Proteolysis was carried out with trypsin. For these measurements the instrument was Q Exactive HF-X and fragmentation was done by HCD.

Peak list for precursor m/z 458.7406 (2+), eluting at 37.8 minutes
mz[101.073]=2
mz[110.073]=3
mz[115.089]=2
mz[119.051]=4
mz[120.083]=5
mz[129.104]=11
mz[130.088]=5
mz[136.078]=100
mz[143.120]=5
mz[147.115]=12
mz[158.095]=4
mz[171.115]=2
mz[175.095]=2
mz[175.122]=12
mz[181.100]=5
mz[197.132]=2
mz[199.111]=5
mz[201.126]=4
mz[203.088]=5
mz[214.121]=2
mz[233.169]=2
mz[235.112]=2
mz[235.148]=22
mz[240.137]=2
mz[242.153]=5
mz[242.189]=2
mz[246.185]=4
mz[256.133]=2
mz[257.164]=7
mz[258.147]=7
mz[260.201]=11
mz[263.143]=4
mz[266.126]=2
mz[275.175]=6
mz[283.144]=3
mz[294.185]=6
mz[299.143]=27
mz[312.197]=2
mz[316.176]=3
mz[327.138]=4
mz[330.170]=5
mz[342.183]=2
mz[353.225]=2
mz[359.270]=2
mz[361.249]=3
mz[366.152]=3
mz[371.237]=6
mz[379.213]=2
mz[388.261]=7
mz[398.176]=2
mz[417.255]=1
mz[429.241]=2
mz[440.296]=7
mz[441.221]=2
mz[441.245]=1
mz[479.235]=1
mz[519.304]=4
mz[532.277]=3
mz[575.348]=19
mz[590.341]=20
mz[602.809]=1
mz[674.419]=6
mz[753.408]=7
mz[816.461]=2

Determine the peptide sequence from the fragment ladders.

For the precursor at m/z 458.7406 in charge state 2+, the neutral mass is 915.467 Da.

y fragments, read from the C-terminus, starting with one water and one proton (19.018):
y1 147.115: +128.097 = K
y2 275.175: +128.060 = Q
y3 388.261: +113.086 = L/I
y4 519.304: +131.043 = M
y5 590.341: +71.037 = A
y6 753.408: +163.067 = Y
Delta (MH+ - last y): 163.07 = Y

b ladder as read from the N-terminus, with a proton (1.007) as the base:
b2 327.138: +326.131 = possibly Y + Y
b3 398.176: +71.038 = A

The peptide YYAMLQK is the match, with a theoretical mass of 915.452 Da. Note that the steps do not separate L from I.

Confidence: very strong, 99%
Matched peaks: 136.08 (immonium Y), 299.14 (a2), 590.34 (y5), 147.12 (y1), 129.10 (y1-18), 753.41 (y6), 257.16 (y2-18), 388.26 (y3), 258.15 (y2-17), 275.18 (y2), 371.24 (y3-17), 242.15 (internal LQ), 130.09 (y1-17), 203.09 (internal AM), 519.30 (y4), 327.14 (b2), 316.18 (internal AML), 366.15 (internal YAM), 101.07 (immonium Q), 398.18 (b3), 235.11 (internal YA)